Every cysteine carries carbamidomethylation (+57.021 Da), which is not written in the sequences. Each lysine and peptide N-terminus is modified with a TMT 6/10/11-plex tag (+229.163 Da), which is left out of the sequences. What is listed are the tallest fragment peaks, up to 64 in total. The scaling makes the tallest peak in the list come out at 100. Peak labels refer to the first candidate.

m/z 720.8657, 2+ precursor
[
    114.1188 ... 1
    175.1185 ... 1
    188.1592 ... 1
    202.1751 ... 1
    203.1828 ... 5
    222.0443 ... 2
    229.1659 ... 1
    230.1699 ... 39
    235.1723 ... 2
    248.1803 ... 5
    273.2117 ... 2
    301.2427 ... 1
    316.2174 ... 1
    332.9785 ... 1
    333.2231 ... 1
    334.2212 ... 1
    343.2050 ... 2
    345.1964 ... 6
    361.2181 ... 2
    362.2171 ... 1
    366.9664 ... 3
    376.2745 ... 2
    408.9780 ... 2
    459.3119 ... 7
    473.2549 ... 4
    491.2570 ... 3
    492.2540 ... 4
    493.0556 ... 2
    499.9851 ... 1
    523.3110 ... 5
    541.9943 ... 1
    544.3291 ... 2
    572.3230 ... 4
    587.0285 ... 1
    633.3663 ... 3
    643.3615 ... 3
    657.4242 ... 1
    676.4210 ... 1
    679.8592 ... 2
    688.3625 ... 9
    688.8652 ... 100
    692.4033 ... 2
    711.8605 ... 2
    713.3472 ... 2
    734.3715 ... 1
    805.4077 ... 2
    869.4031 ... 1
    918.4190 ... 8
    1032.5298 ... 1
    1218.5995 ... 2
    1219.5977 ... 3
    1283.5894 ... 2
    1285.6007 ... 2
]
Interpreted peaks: 230.1699: whole tag; 345.1964: b1; 376.2745: y1; 459.3119: y2-CH4SO; 473.2549: b2; 523.3110: y2; 544.3291: a3; 572.3230: b3; 643.3615: b4; 688.8652: parent-CH4SO 2+; 711.8605: parent-H2O 2+; 734.3715: y4-CH4SO; 805.4077: y5-CH4SO; 869.4031: y5; 918.4190: b6; 1032.5298: y7-CH4SO
Possible sequences:
* DQVACDM(ox)K (0.90)
Molecular formula: C53[13C]8H103N13[15N]2O20S2 | Precursor mass error: +1.0 ppm | Explained intensity: 71% | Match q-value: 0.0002 | From protein: Universal stress protein (E8L03_13590, A0ABX6NH18) | Position in protein: 55-62 | Taxon: Oceanidesulfovibrio marinus

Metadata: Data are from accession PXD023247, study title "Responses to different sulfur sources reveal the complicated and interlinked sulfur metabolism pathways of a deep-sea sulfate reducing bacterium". The sample derives from Oceanidesulfovibrio marinus. Experimental condition: run type: fraction series; strain: CS1; material: cells. Enzyme used for proteolysis: trypsin. Run on Q Exactive Plus, fragmented with HCD.